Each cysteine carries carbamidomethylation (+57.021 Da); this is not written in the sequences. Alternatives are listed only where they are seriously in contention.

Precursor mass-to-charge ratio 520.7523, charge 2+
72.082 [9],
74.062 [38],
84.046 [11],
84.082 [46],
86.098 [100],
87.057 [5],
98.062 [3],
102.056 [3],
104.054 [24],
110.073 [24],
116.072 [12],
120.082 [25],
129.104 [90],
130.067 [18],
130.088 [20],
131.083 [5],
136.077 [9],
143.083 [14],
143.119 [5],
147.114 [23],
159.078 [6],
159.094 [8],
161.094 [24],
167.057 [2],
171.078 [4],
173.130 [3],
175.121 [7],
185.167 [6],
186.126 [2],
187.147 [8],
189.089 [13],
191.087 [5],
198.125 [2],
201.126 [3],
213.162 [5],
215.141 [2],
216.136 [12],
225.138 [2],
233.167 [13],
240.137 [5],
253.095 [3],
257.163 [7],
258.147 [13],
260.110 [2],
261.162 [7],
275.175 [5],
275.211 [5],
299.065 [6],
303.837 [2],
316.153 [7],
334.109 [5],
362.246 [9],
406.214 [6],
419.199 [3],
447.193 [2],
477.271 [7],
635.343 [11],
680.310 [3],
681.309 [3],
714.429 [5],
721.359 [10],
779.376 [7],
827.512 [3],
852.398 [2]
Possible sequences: none found

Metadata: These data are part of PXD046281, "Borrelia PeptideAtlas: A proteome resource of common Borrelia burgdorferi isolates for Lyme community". The sample analysed here came from Borreliella burgdorferi.